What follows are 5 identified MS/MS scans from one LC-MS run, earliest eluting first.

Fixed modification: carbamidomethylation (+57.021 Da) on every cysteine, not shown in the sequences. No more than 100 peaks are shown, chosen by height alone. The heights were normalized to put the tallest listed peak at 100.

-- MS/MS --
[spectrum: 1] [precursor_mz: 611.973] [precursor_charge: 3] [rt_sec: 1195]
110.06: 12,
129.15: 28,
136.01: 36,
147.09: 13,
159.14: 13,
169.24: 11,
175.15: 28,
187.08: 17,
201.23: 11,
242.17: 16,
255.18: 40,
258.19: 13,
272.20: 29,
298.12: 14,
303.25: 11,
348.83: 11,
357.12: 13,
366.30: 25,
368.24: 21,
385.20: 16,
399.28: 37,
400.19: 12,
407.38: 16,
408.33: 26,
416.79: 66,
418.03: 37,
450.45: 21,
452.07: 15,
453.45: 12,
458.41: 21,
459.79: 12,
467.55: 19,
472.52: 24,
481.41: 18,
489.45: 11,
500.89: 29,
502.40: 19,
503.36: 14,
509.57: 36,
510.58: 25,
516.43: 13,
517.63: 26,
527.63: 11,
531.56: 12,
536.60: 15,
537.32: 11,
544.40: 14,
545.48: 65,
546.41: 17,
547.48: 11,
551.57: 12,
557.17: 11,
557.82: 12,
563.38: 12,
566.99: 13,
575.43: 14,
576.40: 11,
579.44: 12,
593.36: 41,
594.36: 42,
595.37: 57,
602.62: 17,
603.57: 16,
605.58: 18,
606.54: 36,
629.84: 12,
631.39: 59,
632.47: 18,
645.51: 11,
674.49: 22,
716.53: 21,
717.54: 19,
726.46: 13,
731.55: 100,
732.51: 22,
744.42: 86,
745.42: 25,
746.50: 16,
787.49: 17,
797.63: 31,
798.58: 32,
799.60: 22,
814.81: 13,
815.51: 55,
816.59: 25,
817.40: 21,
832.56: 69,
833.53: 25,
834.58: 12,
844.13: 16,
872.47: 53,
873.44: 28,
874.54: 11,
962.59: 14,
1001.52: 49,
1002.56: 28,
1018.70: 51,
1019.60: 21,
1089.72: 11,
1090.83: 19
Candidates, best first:
- REEESLAGETGEEIRK via the M+1 peak, near certain, 99%
Calculated mass: 1831.8912 Da | Bond coverage: 11 of 15 | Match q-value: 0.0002 | Protein match: Transmembrane protein (TGME49_262980, A0A125YGR6) | Organism: Toxoplasma gondii
Peak annotations:
303.25 → y2
408.33 → b7++
416.79 → y7++
481.41 → y8++
544.40 → b4
545.48 → y4
546.41 → y4 isotope
631.39 → b5
632.47 → b5 isotope
674.49 → y5
726.46 → b6-H2O
731.55 → y6
732.51 → y6 isotope
744.42 → b6
745.42 → b6 isotope
787.49 → a7
815.51 → b7
816.59 → b7 isotope
832.56 → y7
833.53 → y7 isotope
844.13 → b15++
872.47 → b8
873.44 → b8 isotope
1001.52 → b9
1002.56 → b9 isotope
1018.70 → y9
1019.60 → y9 isotope
1089.72 → y10

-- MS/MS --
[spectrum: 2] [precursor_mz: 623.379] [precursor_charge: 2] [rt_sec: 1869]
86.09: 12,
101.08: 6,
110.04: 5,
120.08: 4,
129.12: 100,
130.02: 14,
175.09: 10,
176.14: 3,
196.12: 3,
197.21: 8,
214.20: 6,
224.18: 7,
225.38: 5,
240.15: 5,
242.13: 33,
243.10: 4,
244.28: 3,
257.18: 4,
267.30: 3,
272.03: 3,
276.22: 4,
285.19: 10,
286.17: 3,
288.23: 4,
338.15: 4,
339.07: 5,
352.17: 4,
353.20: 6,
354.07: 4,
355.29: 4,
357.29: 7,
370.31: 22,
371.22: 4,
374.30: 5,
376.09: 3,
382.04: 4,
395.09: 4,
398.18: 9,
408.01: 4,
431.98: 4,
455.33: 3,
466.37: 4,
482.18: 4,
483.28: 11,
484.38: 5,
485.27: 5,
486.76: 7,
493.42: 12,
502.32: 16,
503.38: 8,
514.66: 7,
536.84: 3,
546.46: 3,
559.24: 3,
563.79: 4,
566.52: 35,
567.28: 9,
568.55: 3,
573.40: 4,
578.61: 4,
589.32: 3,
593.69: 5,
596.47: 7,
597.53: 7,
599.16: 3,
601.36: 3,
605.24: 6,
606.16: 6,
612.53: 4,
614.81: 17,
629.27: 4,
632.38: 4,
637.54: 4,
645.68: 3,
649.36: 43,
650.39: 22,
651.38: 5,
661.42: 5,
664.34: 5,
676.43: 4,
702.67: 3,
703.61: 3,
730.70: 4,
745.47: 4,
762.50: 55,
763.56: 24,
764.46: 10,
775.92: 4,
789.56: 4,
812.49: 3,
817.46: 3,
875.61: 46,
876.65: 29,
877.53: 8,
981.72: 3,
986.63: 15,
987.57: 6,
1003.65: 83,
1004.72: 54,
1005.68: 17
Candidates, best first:
- IKQILFQAQR via the M+1 peak, near certain, 99%
Calculated mass: 1243.7401 Da | Bond coverage: 8 of 9 | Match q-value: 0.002 | Protein match: Uncharacterized protein (TGME49_258090, S8GBZ2) | Organism: Toxoplasma gondii
Peak annotations:
120.08 → imm. F
175.09 → y1
214.20 → a2
224.18 → b2-H2O
242.13 → b2
285.19 → y2-H2O
352.17 → b3-H2O
353.20 → b3-NH3
370.31 → b3
371.22 → b3 isotope
374.30 → y3
455.33 → a4
466.37 → b4-NH3
483.28 → b4
502.32 → y4
566.52 → y9++
596.47 → b5
632.38 → y5-NH3
649.36 → y5
650.39 → y5 isotope
745.47 → y6-NH3
762.50 → y6
763.56 → y6 isotope
875.61 → y7
876.65 → y7 isotope
986.63 → y8-NH3
987.57 → y8-NH3 isotope
1003.65 → y8
1004.72 → y8 isotope

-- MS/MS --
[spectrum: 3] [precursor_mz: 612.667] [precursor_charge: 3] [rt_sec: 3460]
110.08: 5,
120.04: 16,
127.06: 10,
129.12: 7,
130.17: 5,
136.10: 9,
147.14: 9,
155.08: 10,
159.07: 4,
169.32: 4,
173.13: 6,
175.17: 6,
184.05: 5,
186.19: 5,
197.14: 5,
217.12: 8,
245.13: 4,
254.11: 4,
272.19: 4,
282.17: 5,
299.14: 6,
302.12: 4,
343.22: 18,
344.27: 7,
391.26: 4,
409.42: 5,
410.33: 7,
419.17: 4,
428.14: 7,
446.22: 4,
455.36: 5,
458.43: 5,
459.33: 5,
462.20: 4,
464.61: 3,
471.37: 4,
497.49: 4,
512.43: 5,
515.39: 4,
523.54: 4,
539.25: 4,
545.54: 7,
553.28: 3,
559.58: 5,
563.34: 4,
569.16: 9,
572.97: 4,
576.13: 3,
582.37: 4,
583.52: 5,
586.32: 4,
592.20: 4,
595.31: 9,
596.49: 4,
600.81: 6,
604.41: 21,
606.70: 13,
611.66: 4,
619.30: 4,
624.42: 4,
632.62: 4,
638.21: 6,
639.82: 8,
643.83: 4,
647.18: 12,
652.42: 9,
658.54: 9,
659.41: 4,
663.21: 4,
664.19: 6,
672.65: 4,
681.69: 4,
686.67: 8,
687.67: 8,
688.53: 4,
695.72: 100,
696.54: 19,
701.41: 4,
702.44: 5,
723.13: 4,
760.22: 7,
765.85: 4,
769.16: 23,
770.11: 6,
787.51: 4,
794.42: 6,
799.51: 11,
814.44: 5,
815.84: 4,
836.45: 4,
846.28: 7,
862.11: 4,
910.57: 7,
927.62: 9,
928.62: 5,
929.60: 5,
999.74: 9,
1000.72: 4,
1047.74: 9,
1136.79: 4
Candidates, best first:
- GSGPFPGVHANGVTTLPVK via the M+1 peak, near certain, 99%
Calculated mass: 1833.9737 Da | Bond coverage: 9 of 18 | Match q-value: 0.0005 | Protein match: Uncharacterized protein (TGME49_292950, A0A125YMU5) | Organism: Toxoplasma gondii
Peak annotations:
110.08 → imm. H
120.04 → imm. F
127.06 → b2-H2O
147.14 → y1
299.14 → b4
343.22 → y3
446.22 → b5
569.16 → y11++
606.70 → precursor-H2O+++
639.82 → b14++
647.18 → y13++
658.54 → y6
659.41 → y6 isotope
695.72 → y14++
769.16 → y15++
836.45 → b9
999.74 → y10
1000.72 → y10 isotope
1136.79 → y11

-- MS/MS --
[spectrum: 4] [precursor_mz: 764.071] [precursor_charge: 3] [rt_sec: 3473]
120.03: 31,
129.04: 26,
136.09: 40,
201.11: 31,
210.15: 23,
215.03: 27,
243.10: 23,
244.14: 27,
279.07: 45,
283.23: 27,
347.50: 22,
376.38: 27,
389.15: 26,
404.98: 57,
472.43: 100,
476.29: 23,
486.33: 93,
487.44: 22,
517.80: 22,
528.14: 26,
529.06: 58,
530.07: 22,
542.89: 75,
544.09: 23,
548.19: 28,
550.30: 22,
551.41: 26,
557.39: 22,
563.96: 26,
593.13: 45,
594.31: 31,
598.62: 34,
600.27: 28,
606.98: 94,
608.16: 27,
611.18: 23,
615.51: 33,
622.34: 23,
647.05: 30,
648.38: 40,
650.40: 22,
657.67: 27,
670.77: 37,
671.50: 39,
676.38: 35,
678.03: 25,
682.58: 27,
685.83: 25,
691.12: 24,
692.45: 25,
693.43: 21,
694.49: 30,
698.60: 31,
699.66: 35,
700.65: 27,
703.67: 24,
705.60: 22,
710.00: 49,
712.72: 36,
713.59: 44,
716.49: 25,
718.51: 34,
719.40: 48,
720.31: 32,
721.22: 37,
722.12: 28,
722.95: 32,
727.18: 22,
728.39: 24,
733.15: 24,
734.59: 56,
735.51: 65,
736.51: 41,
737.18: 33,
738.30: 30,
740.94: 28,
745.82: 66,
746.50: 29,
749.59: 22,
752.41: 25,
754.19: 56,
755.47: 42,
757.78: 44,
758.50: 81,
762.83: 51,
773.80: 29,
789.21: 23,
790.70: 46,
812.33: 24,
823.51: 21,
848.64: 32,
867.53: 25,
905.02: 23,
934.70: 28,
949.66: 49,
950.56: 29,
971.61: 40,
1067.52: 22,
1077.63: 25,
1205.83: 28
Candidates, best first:
- DRLTAHGGYIQQTISPYQLK via the M+1 peak, near certain, 99%
Calculated mass: 2288.1913 Da | Bond coverage: 12 of 19 | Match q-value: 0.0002 | Protein match: Uncharacterized protein (TGME49_227910, A0A125YW21) | Organism: Toxoplasma gondii
Peak annotations:
136.09 → imm. Y
376.38 → b7++
404.98 → b8++ or b11+++
486.33 → b4
487.44 → b4 isotope
542.89 → b10++
551.41 → y4
557.39 → b5
606.98 → b11++
648.38 → y5
694.49 → b6
735.51 → y6
757.78 → precursor-H2O+++
848.64 → y7
949.66 → y8
950.56 → y8 isotope
971.61 → b9
1077.63 → y9
1205.83 → y10

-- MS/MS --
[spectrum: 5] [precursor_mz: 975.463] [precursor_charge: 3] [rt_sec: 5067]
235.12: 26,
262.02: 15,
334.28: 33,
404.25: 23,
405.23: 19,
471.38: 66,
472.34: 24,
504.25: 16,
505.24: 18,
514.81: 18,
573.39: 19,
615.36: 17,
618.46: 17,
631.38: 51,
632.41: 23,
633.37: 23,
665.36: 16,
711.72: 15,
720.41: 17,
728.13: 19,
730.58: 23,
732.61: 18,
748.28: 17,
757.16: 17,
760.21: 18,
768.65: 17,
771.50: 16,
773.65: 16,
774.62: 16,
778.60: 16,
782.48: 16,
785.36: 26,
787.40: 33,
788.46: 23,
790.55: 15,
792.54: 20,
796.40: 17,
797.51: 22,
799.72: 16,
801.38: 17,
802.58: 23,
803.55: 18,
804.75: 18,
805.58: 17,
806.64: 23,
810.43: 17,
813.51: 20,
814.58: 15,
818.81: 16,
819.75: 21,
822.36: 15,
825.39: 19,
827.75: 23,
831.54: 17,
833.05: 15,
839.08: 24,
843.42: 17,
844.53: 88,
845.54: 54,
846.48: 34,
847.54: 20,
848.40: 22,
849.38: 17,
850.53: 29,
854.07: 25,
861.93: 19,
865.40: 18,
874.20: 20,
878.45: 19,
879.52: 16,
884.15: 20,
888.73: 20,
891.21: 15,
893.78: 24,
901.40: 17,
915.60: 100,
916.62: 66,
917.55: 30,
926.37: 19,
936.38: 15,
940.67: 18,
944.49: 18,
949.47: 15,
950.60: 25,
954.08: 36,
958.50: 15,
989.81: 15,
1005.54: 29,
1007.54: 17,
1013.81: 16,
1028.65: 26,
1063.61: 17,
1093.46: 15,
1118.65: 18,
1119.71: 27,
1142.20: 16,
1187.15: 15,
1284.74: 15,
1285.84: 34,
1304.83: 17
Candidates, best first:
- YAVVAEDAEGIITCQDCIAGGVCPGGLK via the M+1 peak, near certain, 99%
Calculated mass: 2922.3562 Da | Bond coverage: 12 of 27 | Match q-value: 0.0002 | Protein match: Cysteine repeat modular protein B (TGRH88_015880, A0A7J6KC99) | Organism: Toxoplasma gondii
Peak annotations:
235.12 → b2
334.28 → b3
471.38 → y5
472.34 → y5 isotope
615.36 → b6-H2O
631.38 → y6
632.41 → y6 isotope
633.37 → b6
787.40 → y8
796.40 → y15++
844.53 → y9
845.54 → y9 isotope
915.60 → y10
916.62 → y10 isotope
1005.54 → b10
1028.65 → y11
1118.65 → b11

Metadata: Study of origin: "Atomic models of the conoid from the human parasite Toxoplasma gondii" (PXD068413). Sample from Toxoplasma gondii. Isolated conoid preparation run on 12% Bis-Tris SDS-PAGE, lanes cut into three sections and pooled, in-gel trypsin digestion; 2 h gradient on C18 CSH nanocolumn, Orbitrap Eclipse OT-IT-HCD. Protease for the digest: trypsin. Tandem mass spectra were obtained on Orbitrap Eclipse. Fragment m/z values are accurate only to about 0.5.